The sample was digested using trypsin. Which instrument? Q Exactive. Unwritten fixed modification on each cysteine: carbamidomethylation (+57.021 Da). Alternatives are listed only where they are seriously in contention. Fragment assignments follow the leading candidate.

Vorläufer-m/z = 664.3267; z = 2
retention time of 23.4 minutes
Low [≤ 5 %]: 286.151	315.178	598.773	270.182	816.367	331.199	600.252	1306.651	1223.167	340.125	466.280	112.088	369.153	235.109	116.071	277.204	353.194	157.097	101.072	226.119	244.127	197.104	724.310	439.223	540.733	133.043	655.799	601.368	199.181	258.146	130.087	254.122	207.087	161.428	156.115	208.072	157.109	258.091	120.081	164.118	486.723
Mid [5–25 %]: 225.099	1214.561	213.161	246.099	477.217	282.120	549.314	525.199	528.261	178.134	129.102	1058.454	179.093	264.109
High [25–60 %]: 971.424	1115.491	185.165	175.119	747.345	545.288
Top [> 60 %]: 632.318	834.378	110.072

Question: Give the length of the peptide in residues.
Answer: Number of residues: 12.

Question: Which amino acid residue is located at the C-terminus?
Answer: It is arginine (R).

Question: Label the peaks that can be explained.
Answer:
| m/z | ion |
|---|---|
| 175.12 | y1 +R |
| 545.29 | y4 +PCL |
| 632.32 | y5 +S |
| 747.35 | y6 +D |
| 834.38 | y7 +S |
| 1115.49 | y10 +GSH |
| 1214.56 | y11 +V |
| 213.16 | b2 +LV |
| 270.18 | b3 +G |
| 157.11 | y1-H2O |
| 528.26 | y4-NH3 |
| 816.37 | y7-H2O |
| 477.22 | y8-H2O^2 |
| 598.77 | y11-H2O^2 |
| 185.17 | a2 |
| 129.10 | internal VG-CO |
| 157.10 | internal VG |
| 197.10 | internal SH-CO |
| 207.09 | internal SH-H2O |
| 225.10 | internal SH |
| 226.12 | internal VGS-H2O |
| 244.13 | internal VGS |
| 258.09 | internal PC |
| 264.11 | internal GSH-H2O |
| 282.12 | internal GSH |
| 340.13 | internal HSD |
| 369.15 | internal GSHS |
| 110.07 | H immonium |
| 112.09 | R-NH3 immonium |
| 133.04 | C(cam) immonium |

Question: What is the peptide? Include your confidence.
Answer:
1. LVGSHSDSPCLR, 0.99